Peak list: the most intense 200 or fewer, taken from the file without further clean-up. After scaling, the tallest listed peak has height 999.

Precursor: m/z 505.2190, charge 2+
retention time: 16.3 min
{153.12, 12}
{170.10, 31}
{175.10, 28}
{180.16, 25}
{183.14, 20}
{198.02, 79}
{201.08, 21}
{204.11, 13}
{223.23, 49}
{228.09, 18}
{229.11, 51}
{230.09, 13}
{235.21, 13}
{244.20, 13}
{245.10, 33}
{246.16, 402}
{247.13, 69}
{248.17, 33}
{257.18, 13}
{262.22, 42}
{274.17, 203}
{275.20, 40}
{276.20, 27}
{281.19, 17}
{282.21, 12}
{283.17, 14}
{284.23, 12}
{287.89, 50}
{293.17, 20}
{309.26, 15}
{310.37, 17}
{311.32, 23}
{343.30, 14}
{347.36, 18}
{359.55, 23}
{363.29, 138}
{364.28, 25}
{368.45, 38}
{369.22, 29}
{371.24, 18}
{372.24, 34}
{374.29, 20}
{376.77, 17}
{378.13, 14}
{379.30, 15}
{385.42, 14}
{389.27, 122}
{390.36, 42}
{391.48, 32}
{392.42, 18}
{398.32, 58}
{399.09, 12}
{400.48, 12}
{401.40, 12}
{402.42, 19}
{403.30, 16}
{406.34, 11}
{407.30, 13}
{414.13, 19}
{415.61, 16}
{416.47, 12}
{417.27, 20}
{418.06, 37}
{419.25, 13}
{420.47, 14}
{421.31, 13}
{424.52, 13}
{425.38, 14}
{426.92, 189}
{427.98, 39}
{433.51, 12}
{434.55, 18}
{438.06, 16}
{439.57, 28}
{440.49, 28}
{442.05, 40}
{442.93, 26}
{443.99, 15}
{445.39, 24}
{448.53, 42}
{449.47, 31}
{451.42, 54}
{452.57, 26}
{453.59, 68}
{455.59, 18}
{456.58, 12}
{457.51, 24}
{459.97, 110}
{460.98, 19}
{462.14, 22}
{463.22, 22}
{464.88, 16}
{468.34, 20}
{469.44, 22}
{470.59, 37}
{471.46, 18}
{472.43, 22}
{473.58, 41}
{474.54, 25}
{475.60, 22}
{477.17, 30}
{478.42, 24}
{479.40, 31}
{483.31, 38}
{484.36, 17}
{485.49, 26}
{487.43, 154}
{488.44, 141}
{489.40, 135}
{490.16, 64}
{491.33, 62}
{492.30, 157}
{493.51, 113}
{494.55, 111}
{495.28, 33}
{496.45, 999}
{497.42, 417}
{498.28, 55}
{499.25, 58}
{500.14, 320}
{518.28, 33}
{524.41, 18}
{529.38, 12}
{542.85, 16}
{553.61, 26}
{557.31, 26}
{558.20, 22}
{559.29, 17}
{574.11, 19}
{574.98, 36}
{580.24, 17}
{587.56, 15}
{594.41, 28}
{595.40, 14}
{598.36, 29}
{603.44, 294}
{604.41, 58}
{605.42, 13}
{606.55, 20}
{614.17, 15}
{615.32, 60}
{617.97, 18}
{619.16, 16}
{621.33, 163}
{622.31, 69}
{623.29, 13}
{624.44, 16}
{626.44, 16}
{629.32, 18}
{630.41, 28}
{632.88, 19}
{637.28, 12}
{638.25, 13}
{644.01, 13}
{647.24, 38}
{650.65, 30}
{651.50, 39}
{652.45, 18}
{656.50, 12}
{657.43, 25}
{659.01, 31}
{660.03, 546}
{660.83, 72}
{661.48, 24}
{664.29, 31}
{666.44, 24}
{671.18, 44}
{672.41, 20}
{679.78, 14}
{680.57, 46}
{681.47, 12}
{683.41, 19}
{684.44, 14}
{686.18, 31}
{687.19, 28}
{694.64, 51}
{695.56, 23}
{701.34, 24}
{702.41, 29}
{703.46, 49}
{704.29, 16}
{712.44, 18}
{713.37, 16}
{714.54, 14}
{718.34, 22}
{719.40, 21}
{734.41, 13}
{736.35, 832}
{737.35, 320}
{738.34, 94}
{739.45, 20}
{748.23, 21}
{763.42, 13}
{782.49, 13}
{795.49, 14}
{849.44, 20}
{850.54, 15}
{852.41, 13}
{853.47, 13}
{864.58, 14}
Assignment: C[Carbamidomethyl]LDEETSR [secure]
Mods: carbamidomethylation on C1; Molecular formula: C38H64N12O18S; Error: +5.2 ppm; Intensity explained: 38%; Bonds covered: 6 of 7; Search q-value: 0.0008; Species: Homo sapiens; Measured neutral mass: 1008.423 Da; Specificity: one end was not made by the enzyme; Order not shown by the fragments: C1-L2
Matched peaks:
  175.10 y1
  262.22 y2
  363.29 y3
  492.30 y4
  621.33 y5
  736.35 y6
  274.17 b2
  389.27 b3
  518.28 b4
  647.24 b5
  748.23 b6
  718.34 y6-H2O
  500.14 b4-H2O
  246.16 a2
  496.45 precursor-H2O^2
  364.28 y3 M+1
  390.36 b3 M+1
  622.31 y5 M+1
  737.35 y6 M+1

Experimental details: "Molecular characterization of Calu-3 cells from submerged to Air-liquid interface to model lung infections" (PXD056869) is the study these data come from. In terms of species, the sample is from Homo sapiens. Sample details: strain: Calu-3; material: lung epithelial cells. Cleaved with trypsin. For these measurements the instrument was LTQ Orbitrap Velos and fragmentation was done by CID. Expect fragment mass errors of up to 0.5 m/z.